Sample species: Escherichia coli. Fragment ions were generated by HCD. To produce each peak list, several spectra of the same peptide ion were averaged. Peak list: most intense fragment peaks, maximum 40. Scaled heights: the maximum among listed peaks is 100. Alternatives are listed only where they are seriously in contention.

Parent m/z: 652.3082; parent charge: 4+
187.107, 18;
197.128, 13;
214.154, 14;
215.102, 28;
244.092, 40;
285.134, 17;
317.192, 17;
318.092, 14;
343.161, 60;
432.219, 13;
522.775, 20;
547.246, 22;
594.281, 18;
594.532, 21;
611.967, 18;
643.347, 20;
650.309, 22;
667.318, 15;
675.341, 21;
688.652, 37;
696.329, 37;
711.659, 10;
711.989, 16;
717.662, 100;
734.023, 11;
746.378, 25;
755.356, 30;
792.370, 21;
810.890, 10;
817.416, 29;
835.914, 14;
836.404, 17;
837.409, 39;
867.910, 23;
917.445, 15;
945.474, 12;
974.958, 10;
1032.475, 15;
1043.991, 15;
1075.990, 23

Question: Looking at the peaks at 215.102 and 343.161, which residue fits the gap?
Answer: Difference 128.059, in line with glutamine (Q) (residue mass 128.059).

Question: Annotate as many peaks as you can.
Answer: {"a2": 187.107, "b2": 215.102, "internal DQ": 244.092, "y3": 317.192, "internal SN[+0.9840]D": 318.092, "b3": 343.161, "y4": 432.219, "y10(2+)": 522.775, "y5": 547.246, "y17(3+)": 611.967, "y18(3+)": 650.309, "y6": 675.341, "y19(3+)": 688.652, "y20(3+)": 717.662, "y7": 746.378, "y21(3+)": 755.356, "y15(2+)": 810.890, "y8": 817.416, "y16-CH4SO(2+)": 835.914, "y16-CH4SO(2+)+i": 836.404, "y16(2+)": 867.910, "y17(2+)": 917.445, "y9": 945.474, "y18(2+)": 974.958, "y19(2+)": 1032.475, "y20-CH4SO(2+)": 1043.991, "y20(2+)": 1075.990}

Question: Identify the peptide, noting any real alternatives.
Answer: VDQLSN[+0.9840]DVNAM[+15.9949]RSDVQAAKDDAAR 99%

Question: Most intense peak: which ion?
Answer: The signal at m/z 717.662 is annotated y20(3+): the last 20 residues (SNDVNAMRSDVQAAKDDAAR), charge 3+.

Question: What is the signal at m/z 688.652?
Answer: The peak at m/z 688.652 belongs to y19(3+), i.e. the last 19 residues (NDVNAMRSDVQAAKDDAAR), charge 3+.